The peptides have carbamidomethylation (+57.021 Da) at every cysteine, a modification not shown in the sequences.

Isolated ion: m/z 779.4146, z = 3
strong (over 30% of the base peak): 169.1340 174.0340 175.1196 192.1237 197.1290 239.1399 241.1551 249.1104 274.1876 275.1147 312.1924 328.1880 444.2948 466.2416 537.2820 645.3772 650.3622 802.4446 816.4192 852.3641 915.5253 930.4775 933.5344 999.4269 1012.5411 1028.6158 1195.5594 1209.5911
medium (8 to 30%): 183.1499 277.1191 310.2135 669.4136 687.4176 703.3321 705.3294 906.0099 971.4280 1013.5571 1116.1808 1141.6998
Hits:
  M[Oxidation]PTFFE[Dehydrated]TFPVLLLDKDGIVR: 0.50
  M[Oxidation]PT[Dehydrated]FFETFPVLLLDKDGIVR: 0.15
  M[Oxidation]PTFFET[Dehydrated]FPVLLLDKDGIVR: 0.15
Peak assignments for the leading candidate: 175.1196 y1 +R, 274.1876 y2 +V, 444.2948 y4 +GI, 687.4176 y6 +KD, 802.4446 y7 +D, 915.5253 y8 +L, 1028.6158 y9 +L, 1141.6998 y10 +L, 669.4136 y12++ +PV, 852.3641 b7, 999.4269 b8 +F, 1195.5594 b10 +PV, 310.2135 internal-PVL, 705.3294 internal-PTFFE[Dehydrated]T

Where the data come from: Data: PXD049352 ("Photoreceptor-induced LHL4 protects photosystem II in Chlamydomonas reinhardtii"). Sample source (organism): Chlamydomonas reinhardtii. The peptides result from digestion with trypsin. Spectrometer: Orbitrap Exploris 480.